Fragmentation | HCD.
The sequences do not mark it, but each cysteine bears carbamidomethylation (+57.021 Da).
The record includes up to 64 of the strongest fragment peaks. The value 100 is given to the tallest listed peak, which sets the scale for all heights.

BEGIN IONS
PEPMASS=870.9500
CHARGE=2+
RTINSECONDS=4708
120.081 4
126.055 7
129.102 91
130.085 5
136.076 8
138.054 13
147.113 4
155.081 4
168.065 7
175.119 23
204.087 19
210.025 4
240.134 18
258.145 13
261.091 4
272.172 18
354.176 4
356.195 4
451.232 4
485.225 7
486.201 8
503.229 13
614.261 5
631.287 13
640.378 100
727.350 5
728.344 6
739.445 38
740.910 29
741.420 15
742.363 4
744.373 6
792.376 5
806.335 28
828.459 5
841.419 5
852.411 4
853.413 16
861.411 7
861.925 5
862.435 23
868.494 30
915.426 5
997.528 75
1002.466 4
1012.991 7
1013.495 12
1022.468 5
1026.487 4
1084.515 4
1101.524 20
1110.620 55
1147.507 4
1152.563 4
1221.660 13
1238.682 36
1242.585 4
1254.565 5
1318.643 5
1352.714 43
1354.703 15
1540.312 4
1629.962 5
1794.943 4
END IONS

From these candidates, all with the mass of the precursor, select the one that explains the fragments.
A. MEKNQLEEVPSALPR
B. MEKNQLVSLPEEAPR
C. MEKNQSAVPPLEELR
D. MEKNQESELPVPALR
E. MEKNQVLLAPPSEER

A

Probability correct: 0.99
Explained peaks:
175.119	y1
240.134	internal EK-H2O
258.145	internal EK
261.091	b2
272.172	y2
356.195	internal NQL
485.225	b4-H2O
486.201	b4-NH3
503.229	b4
614.261	b5-NH3
631.287	b5
640.378	y6
727.350	b6-NH3
739.445	y7
740.910	y13^2
744.373	b6
862.435	precursor-NH3^2
868.494	y8
997.528	y9
1002.466	b8
1101.524	b9
1110.620	y10
1221.660	y11-NH3
1238.682	y11
1352.714	y12